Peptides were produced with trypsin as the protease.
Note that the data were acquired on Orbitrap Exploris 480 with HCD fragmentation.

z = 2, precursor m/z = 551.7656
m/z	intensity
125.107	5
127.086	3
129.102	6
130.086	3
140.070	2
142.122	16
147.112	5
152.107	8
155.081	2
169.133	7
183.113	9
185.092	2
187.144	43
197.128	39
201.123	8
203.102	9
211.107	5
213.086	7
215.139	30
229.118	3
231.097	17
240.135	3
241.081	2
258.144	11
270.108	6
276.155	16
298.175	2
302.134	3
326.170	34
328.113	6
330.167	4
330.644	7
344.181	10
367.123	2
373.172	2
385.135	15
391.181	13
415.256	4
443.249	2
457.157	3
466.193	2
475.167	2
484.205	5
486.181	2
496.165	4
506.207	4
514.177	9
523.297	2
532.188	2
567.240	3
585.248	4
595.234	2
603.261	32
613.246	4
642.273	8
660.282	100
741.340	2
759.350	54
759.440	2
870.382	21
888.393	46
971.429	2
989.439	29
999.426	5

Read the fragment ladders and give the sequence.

Precursor m/z 551.7656 at 2+ works out to 1101.517 Da neutral mass.

Here is the y series, read from the C-terminus and starting from water plus a proton (19.018):
y1 147.112: +128.094 = K
y2 276.155: +129.043 = E
y3 391.181: +115.026 = D
y4 506.207: +115.026 = D
y5 603.261: +97.054 = P
y6 660.282: +57.021 = G
y7 759.350: +99.068 = V
y8 888.393: +129.043 = E
y9 989.439: +101.046 = T
From: last y ion; to: whole peptide (MH+); difference: 113.08 = L/I

The b ions, taken from the N-terminus, build up from a proton (1.007):
b2 215.139: +214.132 = a gap that may be L/I + T (this step gives no order)
b3 344.181: +129.042 = E
b4 443.249: +99.068 = V

The spectrum is assigned to LTEVGPDDEK, calculated mass 1101.519 Da. Caveat: nothing in these steps tells L from I.

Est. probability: 0.99
Marked peaks: 127.086 [GP-CO internal], 129.102 [y1-H2O], 130.086 [y1-NH3], 147.112 [y1], 155.081 [GP internal], 185.092 [PD-CO internal], 187.144 [a2], 197.128 [b2-H2O], 201.123 [EV-CO internal], 203.102 [TE-CO internal], 211.107 [EV-H2O internal], 213.086 [PD internal], 215.139 [b2], 229.118 [EV internal], 231.097 [TE internal], 258.144 [y2-H2O], 270.108 [GPD internal], 276.155 [y2], 302.134 [y5²⁺], 326.170 [b3-H2O], 328.113 [PDD internal], 330.167 [TEV internal], 330.644 [y6²⁺], 344.181 [b3], 373.172 [y3-H2O], 385.135 [GPDD internal], 391.181 [y3], 415.256 [a4], 443.249 [b4], 457.157 [PDDE internal], 506.207 [y4], 585.248 [y5-H2O], 603.261 [y5], 642.273 [y6-H2O], 660.282 [y6], 741.340 [y7-H2O], 759.350 [y7], 870.382 [y8-H2O], 888.393 [y8], 971.429 [y9-H2O], 989.439 [y9]